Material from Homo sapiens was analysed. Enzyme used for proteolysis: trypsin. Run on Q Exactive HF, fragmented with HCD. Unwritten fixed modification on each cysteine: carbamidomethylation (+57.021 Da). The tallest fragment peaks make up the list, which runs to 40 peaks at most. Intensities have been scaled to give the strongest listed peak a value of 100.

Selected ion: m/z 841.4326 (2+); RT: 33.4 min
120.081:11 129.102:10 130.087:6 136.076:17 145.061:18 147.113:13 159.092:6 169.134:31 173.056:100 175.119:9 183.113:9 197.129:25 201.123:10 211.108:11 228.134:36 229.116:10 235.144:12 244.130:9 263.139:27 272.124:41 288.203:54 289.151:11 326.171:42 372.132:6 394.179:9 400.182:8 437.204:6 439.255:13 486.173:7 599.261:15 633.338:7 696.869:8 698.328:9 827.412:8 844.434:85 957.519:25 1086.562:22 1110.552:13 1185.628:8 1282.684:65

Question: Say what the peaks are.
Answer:
129.102: y1-18
130.087: y1-17
145.061: a1
147.113: y1
169.134: PV-28 internal
173.056: b1
197.129: PV internal
201.123: VE-28 internal
211.108: VE-18 internal
228.134: VQ internal
229.116: VE internal
244.130: a2
272.124: b2
326.171: PVE internal
372.132: PNC internal
400.182: b3
439.255: PVEL internal
486.173: PNCN internal
599.261: PNCNL internal
633.338: y5
696.869: y12-18^2+
698.328: PNCNLV internal
827.412: y7-17
844.434: y7
957.519: y8
1086.562: y9
1185.628: y10
1282.684: y11

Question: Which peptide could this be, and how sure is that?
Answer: {"[Carbamyl]-EVQPVELPNCNLVK": 0.90}

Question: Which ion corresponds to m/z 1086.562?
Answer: That peak, m/z 1086.562, is y9: the last 9 residues (ELPNCNLVK), charge 1+.